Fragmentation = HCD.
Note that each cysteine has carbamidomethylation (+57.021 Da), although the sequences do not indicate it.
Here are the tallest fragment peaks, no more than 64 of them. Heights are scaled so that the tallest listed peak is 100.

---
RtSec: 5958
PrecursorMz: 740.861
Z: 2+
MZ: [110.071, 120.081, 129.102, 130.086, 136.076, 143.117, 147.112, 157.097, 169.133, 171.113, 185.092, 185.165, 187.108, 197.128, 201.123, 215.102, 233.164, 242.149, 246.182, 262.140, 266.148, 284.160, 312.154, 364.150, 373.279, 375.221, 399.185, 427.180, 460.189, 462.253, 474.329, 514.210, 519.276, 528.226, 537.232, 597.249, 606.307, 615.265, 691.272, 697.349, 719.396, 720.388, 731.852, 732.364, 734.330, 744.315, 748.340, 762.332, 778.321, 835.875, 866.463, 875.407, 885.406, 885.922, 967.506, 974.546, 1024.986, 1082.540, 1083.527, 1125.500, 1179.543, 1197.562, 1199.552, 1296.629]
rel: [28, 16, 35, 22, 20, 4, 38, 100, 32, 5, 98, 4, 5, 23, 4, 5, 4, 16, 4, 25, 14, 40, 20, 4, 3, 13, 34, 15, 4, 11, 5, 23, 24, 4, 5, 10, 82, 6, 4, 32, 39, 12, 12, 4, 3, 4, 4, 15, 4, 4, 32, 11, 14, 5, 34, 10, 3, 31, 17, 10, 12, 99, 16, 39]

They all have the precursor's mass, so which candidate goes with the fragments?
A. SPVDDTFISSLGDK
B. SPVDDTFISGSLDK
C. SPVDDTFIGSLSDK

B, sequence SPVDDTFISGSLDK. The b and y ion matches total 18 for A, 20 for B and 18 for C.

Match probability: 99%
Labelled peaks: 120.08: imm. F; 129.10: y1-H2O+; 130.09: y1-NH3+; 147.11: y1+; 157.10: a2+; 169.13: int PV-CO; 185.09: b2+; 187.11: int VD-CO; 197.13: int PV; 201.12: int IS; 215.10: int VD; 262.14: y2+; 266.15: b3-H2O+; 284.16: b3+; 312.15: int PVD; 364.15: int DTF; 375.22: y3+; 399.19: b4+; 427.18: int PVDD; 462.25: y4+; 514.21: b5+; 519.28: y5+; 528.23: int PVDDT; 597.25: b6-H2O+; 606.31: y6+; 615.27: b6+; 697.35: y13++; 719.40: y7+; 731.85: prec-H2O++; 734.33: a7+; 744.32: b7-H2O+; 762.33: b7+; 866.46: y8+; 875.41: b8+; 967.51: y9+; 1082.54: y10+; 1179.54: y11-H2O+; 1197.56: y11+; 1296.63: y12+